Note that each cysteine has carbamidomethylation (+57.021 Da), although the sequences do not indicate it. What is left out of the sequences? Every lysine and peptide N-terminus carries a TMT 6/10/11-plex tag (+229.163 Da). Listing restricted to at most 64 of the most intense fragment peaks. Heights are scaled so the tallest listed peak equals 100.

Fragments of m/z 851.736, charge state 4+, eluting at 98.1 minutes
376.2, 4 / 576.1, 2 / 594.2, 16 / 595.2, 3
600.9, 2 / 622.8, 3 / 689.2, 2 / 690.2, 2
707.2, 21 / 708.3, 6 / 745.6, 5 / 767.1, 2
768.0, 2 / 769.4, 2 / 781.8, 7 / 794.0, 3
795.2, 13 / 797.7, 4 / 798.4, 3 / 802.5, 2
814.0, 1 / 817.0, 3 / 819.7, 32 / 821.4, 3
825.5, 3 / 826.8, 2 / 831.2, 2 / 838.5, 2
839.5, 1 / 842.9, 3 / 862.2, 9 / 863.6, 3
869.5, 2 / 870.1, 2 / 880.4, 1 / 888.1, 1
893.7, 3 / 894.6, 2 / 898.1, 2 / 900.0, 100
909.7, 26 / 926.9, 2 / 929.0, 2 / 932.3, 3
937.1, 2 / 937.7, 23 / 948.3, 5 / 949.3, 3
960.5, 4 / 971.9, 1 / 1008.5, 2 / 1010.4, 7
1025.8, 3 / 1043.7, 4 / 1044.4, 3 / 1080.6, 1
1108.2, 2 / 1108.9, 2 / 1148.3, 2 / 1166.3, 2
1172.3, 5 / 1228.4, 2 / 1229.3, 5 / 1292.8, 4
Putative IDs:
  ILSLICNNSSEKPTAQQLQILW(+31.99)K, strong, 90%
PTMs: dioxidation on W22 | Matched intensity: 30% | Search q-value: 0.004 | Taxon: Mus musculus | Measured neutral mass: 3402.915 Da
Ion assignments:
- y1, 376.2
- y2, 594.2
- y3, 707.2
- y11++, 794.0
- b5, 769.4
- b12++, 909.7
- b14++, 1008.5
- b16++, 1108.2
- b19++, 1292.8
- y17-H2O+++ or b18+++, 819.7
- y3 13C, 708.3

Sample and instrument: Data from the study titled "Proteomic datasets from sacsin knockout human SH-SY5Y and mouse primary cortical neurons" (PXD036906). The sample analysed here came from Mus musculus. The proteins had been digested by trypsin. Fragmented using CID. Fragments were measured at unit resolution, so match them within 0.5 m/z.